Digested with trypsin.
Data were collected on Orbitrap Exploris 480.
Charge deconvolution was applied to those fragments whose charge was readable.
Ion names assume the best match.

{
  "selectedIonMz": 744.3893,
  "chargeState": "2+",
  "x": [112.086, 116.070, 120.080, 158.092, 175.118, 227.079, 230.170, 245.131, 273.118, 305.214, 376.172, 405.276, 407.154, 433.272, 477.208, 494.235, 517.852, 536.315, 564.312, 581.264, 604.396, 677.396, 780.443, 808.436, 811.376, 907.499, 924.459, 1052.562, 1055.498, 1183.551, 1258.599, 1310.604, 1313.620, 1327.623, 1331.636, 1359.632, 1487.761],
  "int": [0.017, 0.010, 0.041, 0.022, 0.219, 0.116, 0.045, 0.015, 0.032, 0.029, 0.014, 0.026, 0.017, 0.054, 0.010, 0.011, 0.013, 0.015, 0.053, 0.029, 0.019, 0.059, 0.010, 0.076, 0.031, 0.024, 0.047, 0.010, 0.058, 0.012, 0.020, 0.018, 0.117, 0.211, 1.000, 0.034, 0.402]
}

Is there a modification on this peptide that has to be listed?
Yes, the peptide is modified: a TMTpro tag on the N-terminus.

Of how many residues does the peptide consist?
10 residues in total.

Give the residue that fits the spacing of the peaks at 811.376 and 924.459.
Measured gap 113.083 versus residue mass 113.084: a match to leucine or isoleucine (L/I).

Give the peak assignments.
112.086: imm. R-NH3; 120.080: imm. F; 158.092: y1-NH3; 175.118: y1; 273.118: y2-NH3; 305.214: cleaved tag; 376.172: internal-MLM; 405.276: a1; 407.154: internal-SGFD; 433.272: b1; 477.208: y4-NH3; 494.235: y4; 536.315: a2; 564.312: b2; 581.264: y5; 677.396: b3; 780.443: a4; 808.436: b4; 811.376: y7; 907.499: b5; 924.459: y8; 1055.498: y9; 1487.761: precursor

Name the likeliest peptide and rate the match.
[+304.2071]-QMLMVSGFDR 99%